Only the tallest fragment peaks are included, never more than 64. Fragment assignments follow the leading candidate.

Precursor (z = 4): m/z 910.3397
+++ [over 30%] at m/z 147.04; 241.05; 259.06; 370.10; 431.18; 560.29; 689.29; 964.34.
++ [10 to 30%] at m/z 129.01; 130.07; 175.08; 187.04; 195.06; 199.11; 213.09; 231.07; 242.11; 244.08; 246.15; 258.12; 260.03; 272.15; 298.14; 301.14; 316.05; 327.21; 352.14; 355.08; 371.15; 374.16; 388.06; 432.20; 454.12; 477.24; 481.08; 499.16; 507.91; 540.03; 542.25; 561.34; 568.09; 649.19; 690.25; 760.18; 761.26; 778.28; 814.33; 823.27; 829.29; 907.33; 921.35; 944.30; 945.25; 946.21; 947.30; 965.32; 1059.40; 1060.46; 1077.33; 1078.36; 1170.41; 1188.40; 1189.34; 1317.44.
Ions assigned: 175.08 y1 +R; 246.15 y2 +A; 374.16 y4 +GA; 431.18 y5 +G; 560.29 y6 +E; 689.29 y7 +E; 477.24 b4; 649.19 b6 +GD; 778.28 b7 +E; 907.33 b8 +E; 454.12 b8++; 964.34 b9 +G; 1077.33 b10 +L; 542.25 y6-H2O; 829.29 y9-H3PO4; 944.30 y10-H3PO4; 1188.40 y12-H3PO4; 195.06 b2-NH3; 760.18 y8 or b7-H2O; 1059.40 y11-H3PO4 or b10-H2O; 1317.44 y13-H3PO4 or y25-H3PO4++; 432.20 y5 iso1; 561.34 y6 iso1; 690.25 y7 iso1; 945.25 y10-H3PO4 iso1; 965.32 b9 iso1; 1078.36 b10 iso1; 1189.34 y12-H3PO4 iso1
Peptide: NPQHGDEEGLGGEEEEEEEEEEDDS[Phospho]AEEGGAAR, probability 99%
Modified residues: phosphorylation on S25; Molecular formula: C138H205N40O74P; Explained intensity: 45%; Backbone bonds with an ion: 12 of 32; Observed mass: 3637.330 Da; Residues whose order the peaks leave open: N1-H4, G5-D6, G11-A26, G30-A31

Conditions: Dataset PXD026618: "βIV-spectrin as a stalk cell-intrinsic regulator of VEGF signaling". Sample from Mus musculus. Experimental condition: material: endothelial cells; extract: phosphopeptide enrichment, TiO2. Tandem mass spectra were obtained on Orbitrap Fusion Lumos. Fragment masses are of low resolution, good to about 0.5 m/z.